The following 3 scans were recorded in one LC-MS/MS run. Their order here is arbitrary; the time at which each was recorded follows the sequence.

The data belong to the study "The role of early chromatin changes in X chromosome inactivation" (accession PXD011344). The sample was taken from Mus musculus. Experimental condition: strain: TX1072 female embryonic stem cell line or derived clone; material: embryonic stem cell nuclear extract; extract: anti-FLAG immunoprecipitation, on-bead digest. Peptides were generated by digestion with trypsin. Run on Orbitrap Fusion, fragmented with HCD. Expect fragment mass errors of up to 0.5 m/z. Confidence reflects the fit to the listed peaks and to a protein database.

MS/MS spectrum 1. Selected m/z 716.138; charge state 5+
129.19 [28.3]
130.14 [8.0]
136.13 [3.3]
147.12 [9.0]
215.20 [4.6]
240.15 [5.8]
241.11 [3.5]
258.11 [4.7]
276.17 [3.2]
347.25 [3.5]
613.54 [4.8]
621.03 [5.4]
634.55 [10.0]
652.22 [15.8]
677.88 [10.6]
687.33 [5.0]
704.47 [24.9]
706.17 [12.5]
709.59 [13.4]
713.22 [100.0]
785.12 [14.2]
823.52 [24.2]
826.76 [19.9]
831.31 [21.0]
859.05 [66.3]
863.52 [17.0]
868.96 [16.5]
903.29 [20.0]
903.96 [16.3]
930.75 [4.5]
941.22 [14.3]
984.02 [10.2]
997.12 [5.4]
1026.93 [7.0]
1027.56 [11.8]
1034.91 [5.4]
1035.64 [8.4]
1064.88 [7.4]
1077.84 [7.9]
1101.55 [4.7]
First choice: KQELEEICHDLEARVEEEEERCQYLQAEK
Conf.: 0.99
Matched peaks: b2++ or y1-H2O+ = 129.19; Imm-Y = 136.13; y1+ = 147.12; b2-NH3+ = 240.15; y2-H2O+ = 258.11; y2+ = 276.17; y3+ = 347.25; b10++ = 613.54; y10++ = 634.55; y19+++ = 785.12; y21+++ = 868.96; y22+++ = 903.29; y24+++ = 984.02; b25+++ = 1034.91
Elution time: 79.7 minutes

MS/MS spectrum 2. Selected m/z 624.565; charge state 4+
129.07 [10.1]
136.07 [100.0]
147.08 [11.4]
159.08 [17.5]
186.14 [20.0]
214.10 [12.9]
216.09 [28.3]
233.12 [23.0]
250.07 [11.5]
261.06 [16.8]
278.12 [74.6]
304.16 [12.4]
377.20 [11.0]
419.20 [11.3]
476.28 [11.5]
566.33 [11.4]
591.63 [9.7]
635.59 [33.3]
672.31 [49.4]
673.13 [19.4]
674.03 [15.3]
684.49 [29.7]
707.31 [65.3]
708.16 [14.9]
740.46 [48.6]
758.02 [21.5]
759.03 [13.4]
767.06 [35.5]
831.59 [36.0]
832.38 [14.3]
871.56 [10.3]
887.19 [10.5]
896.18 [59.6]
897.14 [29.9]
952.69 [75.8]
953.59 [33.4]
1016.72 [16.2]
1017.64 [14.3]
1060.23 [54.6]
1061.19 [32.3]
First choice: YNVSQLEEWLRDKNLMNSGAK
Conf.: 0.99
Matched peaks: y1-H2O+ = 129.07; Imm-Y = 136.07; y1+ = 147.08; Imm-W = 159.08; a2+ = 250.07; b2-NH3+ = 261.06; b2+ = 278.12; y6++ = 304.16; b3+ = 377.20; y5+ = 476.28; y16+++ = 635.59; y18+++ = 707.31; y19+++ = 740.46; y13++ = 767.06; y14++ or b13++ = 831.59; y15++ = 896.18; y16++ = 952.69; y17++ = 1016.72; y18++ = 1060.23
Elution time: 69.7 minutes

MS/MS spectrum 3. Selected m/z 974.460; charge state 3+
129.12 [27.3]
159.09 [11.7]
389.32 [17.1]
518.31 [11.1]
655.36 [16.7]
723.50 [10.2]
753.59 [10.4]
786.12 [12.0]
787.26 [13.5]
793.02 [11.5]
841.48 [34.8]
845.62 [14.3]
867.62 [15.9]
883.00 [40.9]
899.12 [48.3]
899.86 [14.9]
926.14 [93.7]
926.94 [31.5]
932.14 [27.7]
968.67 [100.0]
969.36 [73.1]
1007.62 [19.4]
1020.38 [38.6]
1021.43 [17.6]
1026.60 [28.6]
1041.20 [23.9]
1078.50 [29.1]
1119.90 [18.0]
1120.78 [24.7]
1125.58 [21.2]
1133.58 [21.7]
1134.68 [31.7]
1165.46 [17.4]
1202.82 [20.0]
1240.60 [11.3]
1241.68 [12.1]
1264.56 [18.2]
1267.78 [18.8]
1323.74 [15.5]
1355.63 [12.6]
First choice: [Gln->pyro-Glu]-QFRTEMEDLMSSKDDVGKSVHELEK
Conf.: 0.99
Matched peaks: y1-H2O+ = 129.12; y3+ = 389.32; y4+ = 518.31; y5+ = 655.36; b19+++ = 723.50; y14++ = 786.12; y7+ = 841.48; b23+++ = 883.00; b15++ = 899.12; b24+++ = 926.14; p-H2O+++ = 968.67; y8+ = 969.36; b8+ = 1020.38; b8+ M+1 = 1021.43; y9+ = 1026.60; b18++ = 1041.20; y10+ = 1125.58; b9+ = 1133.58; b21++ = 1202.82; y11+ = 1240.60; b10+ = 1264.56; y12+ = 1355.63
Elution time: 58.5 minutes